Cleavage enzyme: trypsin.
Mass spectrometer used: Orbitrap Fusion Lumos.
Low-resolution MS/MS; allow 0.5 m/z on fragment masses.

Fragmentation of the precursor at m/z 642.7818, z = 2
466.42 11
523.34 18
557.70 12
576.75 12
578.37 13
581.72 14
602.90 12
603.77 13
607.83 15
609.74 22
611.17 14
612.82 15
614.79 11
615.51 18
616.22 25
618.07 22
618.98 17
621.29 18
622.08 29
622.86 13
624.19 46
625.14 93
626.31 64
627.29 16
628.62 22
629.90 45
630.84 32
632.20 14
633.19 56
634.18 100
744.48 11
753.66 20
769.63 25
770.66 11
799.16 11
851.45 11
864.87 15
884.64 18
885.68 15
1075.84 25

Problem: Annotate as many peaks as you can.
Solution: 466.42 [y4], 523.34 [y5], 753.66 [y7], 884.64 [y8], 578.37 [y11 2+], 615.51 [b6-H2O], 744.48 [b7-H2O], 634.18 [precursor-H2O 2+]

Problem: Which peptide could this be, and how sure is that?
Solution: EAAEMTEGFSGR
How sure: almost certain

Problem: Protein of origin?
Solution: AAA+ ATPase domain-containing protein (SELMODRAFT_168159, D8R5V9), residues 523 to 534; the same sequence is also encoded elsewhere (other genes: 1).

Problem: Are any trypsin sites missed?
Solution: Zero.

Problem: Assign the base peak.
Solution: It is precursor-H2O 2+ at m/z 634.18: the whole peptide after loss of water.

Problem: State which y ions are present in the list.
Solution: y4, y5, y7, y8 and y11.